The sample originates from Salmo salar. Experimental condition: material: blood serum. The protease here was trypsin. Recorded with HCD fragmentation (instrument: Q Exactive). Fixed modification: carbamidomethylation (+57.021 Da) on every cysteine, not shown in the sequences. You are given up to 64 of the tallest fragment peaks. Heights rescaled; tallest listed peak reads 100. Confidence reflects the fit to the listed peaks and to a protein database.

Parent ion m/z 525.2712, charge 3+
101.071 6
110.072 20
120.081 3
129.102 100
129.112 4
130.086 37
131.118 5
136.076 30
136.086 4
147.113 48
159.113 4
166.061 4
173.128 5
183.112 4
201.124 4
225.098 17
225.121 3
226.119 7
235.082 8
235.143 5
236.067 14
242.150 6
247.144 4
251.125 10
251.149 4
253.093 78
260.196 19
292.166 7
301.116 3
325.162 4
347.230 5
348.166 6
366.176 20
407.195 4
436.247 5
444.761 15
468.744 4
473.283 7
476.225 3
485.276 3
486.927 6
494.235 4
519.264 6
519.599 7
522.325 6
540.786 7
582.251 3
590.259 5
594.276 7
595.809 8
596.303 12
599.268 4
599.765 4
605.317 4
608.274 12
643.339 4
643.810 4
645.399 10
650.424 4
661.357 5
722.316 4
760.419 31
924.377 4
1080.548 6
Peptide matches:
#1 DHLQGGGGSDKYVIK | 0.99
Modifications: none; Formula: C68H108N20O23; Calculated monoisotopic mass: 1572.7896 Da; Precursor error: +1.4 ppm; Bonds covered: 10 of 14; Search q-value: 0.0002; Protein: Uncharacterized protein (LOC106570873, A0ABM3CXL7); Protein's organism: Salmo salar; Residues the ladder does not order: S9-D10, Y12-V13
Annotated peaks: immonium Q 101.07, immonium H 110.07, y1-H2O 129.10, y1-NH3 130.09, immonium Y 136.08, y1 147.11, a2 225.10, b2-H2O 235.08, int(LQ) 242.15, int(HL) 251.15, b2 253.09, y2 260.20, int(KY) 292.17, b3-H2O 348.17, b3 366.18, b4-H2O 476.23, y14+++ 486.93, b4 494.24, parent-H2O+++ 519.26, parent-NH3+++ 519.60, y4 522.33, y11++ 540.79, b6-H2O 590.26, y12-H2O++ 595.81, y12-NH3++ 596.30, b12-H2O++ 599.27, b12-NH3++ 599.77, b6 608.27, y5 650.42, y13++ 661.36, b8 722.32, b10 924.38, y11 1080.55